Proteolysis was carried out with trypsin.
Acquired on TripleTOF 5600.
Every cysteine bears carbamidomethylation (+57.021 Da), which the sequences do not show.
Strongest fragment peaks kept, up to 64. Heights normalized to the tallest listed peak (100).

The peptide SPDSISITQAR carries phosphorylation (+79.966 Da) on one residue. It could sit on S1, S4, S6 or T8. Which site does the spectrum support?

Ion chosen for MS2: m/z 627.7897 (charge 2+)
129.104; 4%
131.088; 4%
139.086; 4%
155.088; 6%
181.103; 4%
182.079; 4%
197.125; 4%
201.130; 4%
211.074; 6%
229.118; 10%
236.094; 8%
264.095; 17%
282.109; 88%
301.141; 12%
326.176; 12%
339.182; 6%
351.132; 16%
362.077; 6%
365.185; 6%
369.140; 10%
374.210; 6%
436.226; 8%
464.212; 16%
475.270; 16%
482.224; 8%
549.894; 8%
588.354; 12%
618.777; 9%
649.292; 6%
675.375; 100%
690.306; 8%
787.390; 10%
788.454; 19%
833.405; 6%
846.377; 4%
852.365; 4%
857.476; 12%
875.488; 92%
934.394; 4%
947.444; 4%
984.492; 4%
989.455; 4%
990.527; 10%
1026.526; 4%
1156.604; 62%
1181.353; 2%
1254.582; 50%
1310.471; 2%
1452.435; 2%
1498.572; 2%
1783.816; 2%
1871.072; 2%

A fit to y_8 at 875.488 and y_9 at 990.527 is obtained with S1 and not with S4. Ion evidence (y_6 at 675.375, y_7 at 788.454 and y_8 at 875.488) fits S1, not S6. Fits S1, not T8: y_6 at 675.375, y_7 at 788.454 and y_8 at 875.488. Site = S1; peptide = S[Phospho]PDSISITQAR.

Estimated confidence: near certain
Marked peaks:
y_3 +QAR: 374.210
y_4 +T: 475.270
y_5 +I: 588.354
y_6 +S: 675.375
y_7 +I: 788.454
y_8 +S: 875.488
y_9 +D: 990.527
y_8-H2O: 857.476
b_3-H3PO4: 282.109
b_3-H2O: 362.077
b_4-H3PO4: 369.140
b_5-H3PO4: 482.224
prec-H2O++: 618.777